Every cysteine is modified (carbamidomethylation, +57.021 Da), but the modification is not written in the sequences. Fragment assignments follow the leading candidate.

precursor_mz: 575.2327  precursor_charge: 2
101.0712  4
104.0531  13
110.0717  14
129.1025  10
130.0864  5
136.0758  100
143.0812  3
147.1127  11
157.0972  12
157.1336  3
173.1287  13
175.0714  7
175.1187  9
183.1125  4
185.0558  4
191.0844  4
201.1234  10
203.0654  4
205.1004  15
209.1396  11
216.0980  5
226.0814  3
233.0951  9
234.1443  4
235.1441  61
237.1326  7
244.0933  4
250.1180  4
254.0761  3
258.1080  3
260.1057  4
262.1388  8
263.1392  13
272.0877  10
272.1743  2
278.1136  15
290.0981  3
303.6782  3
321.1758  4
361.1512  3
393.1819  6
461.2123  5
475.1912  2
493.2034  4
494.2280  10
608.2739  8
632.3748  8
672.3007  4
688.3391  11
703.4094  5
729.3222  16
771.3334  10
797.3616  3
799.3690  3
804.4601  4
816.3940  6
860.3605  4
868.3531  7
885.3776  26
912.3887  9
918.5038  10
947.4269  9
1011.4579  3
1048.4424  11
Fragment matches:
- 147.1127: y1+
- 234.1443: y2+
- 321.1758: y3+
- 672.3007: y6+
- 729.3222: y7+
- 860.3605: y8+
- 203.0654: b2+
- 290.0981: b3+
- 129.1025: y1-H2O+
- 130.0864: y1-NH3+
- 185.0558: b2-H2O+
- 272.0877: b3-H2O+
- 175.0714: a2+
- 278.1136: int. GGY
- 104.0531: immonium M
- 136.0758: immonium Y
Putative peptide: DSSMGGYMSSK, probability 0.99
Modified residues: none
Formula: C45H72N12O19S2
Calculated mass: 1148.4478 Da
Bond coverage: 7 of 10
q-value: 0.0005
Measured neutral mass: 1148.451 Da

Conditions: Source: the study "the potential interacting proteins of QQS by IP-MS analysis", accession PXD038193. The specimen is from Arabidopsis thaliana. Sample conditions: material: anthers; time: flower stage 12-15; genotype: wild type; extract: anti-FLAG immunoprecipitation. The digest was prepared with trypsin. MS instrument: LTQ | fragmentation: HCD.